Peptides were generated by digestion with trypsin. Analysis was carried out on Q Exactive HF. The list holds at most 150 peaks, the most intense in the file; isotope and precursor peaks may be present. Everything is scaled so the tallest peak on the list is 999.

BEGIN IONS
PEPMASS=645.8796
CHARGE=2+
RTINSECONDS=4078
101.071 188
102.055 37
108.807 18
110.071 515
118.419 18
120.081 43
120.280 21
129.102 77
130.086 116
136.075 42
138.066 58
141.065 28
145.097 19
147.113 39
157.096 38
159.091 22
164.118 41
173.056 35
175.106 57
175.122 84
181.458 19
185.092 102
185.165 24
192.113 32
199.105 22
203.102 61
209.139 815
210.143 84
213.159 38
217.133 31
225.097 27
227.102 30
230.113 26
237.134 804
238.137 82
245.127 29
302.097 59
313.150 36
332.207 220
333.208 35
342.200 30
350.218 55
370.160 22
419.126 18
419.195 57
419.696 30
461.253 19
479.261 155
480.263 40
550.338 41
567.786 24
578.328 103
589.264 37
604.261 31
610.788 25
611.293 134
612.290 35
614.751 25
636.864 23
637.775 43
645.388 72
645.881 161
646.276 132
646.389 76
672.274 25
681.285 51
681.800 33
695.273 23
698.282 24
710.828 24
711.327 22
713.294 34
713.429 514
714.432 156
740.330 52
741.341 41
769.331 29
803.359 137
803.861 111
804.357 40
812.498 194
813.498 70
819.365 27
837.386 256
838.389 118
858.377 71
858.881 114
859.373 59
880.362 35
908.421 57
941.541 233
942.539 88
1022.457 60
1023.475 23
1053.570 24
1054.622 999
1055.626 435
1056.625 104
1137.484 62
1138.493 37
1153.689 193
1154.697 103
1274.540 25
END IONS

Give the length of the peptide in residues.
Number of residues: 12.

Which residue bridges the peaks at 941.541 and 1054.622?
With a residue mass of 113.084, leucine or isoleucine (L/I) matches the gap of 113.081.

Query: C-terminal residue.
Arginine, symbol R.

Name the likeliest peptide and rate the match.
HVLEVPVTAGIR [very strong]

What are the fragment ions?
y7 (713.429); y8 (812.498); y9 (941.541); y10 (1054.622); y11 (1153.689); b2 (237.134); b3 (350.218); b4 (479.261); b5 (578.328); b3-H2O (332.207); b4-H2O (461.253); a2 (209.139); a5 (550.338); precursor^2+ (645.881); internal VL-CO (185.165); internal VL (213.159); internal TAG (230.113); internal VLE (342.200); E immonium (102.055); H immonium (110.071); a2 isotope (210.143); b2 isotope (238.137); b3-H2O isotope (333.208); b4 isotope (480.263); y7 isotope (714.432); y8 isotope (813.498); y9 isotope (942.539); y10 isotope (1055.626); y10 2nd isotope (1056.625); y11 isotope (1154.697)
Probable co-eluting peptide: TTQPFSHDNAPESYWR [z=3] - b2 (203.102); y4 (611.293); y5 (740.330); y6 (837.386); y7 (908.421)